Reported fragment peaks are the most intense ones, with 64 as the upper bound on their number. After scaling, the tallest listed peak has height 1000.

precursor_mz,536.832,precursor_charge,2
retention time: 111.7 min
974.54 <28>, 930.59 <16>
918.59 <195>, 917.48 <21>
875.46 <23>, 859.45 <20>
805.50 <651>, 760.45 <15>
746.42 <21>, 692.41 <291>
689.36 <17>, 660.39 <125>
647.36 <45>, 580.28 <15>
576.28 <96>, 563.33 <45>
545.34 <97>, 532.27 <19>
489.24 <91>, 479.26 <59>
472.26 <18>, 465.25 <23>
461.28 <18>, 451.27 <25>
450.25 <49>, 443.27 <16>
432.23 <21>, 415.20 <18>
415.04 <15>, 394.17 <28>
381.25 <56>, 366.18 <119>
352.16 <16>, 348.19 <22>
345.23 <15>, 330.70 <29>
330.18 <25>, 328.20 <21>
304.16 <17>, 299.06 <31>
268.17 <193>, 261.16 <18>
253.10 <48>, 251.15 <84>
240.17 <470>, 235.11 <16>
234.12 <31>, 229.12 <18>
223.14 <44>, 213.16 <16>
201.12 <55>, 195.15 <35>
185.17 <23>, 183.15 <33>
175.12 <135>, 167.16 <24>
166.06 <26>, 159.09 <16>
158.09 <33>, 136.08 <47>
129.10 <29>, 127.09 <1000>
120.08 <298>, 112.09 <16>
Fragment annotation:
  175.12 y1
  345.23 y3
  545.34 y5
  692.41 y6
  805.50 y7
  918.59 y8
  268.17 b2
  381.25 b3
  158.09 y1-NH3
  328.20 y3-NH3
  127.09 a1
  240.17 a2
  185.17 IV-CO internal
  201.12 SI internal
  213.16 IV internal
  235.11 FS internal
  261.16 LF internal
  330.18 LFS-H2O internal
  348.19 LFS internal
  461.28 ILFS internal
  112.09 immonium R-NH3
  120.08 immonium F
Putative IDs:
- [Carbamidomethyl]-PILFSIVAR (prob. 0.85)
Chemical formula: C51H85N13O12
Matched intensity: 71%
Bond coverage: 6 of 8
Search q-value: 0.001
Protein: Synaptobrevin (733071, Q157R9)
Protein positions: 2-10
Precursor neutral mass: 1071.649 Da
Order not shown by the fragments: S5-I6, V7-A8

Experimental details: Species sampled: Bombyx mori. Recorded for this sample: material: whole animal; time: egg, freshly laid (white); stage: egg. Proteins were subjected to digestion with trypsin. For these measurements the instrument was Orbitrap Exploris 480 and fragmentation was done by HCD.